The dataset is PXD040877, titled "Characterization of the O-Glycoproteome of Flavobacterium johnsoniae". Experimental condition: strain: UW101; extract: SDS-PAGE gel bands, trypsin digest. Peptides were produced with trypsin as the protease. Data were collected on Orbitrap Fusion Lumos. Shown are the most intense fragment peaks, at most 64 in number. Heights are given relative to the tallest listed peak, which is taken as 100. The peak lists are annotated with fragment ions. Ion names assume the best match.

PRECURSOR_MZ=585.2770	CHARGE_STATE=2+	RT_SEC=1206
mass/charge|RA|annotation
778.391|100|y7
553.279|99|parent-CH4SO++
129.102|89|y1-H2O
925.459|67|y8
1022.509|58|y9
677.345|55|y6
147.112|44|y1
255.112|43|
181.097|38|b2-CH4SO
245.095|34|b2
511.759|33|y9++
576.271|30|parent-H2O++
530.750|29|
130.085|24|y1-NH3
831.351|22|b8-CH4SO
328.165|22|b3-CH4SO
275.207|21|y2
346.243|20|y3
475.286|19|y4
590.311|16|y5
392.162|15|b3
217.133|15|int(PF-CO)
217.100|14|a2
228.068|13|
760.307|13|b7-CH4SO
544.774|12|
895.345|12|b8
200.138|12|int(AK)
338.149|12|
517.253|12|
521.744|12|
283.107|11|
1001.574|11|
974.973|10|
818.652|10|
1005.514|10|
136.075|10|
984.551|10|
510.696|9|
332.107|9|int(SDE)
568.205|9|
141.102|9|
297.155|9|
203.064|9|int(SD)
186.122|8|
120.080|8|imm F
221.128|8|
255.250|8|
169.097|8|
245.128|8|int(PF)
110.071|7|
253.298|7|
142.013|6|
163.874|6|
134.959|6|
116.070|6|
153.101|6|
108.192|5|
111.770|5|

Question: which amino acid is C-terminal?
Lysine, written K.

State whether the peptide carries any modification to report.
Yes, as follows: oxidation on M1.

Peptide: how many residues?
Length: 10 residues.

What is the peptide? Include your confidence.
M(ox)PFTSDEAKK (0.99)

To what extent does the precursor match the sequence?
The m/z should be 585.2790 in theory, so the error is -3.4 ppm.

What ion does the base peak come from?
The peak at m/z 778.391 comes from y7, that is, the last 7 residues (TSDEAKK), charge 1+.

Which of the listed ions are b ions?
b2, b3 and b8.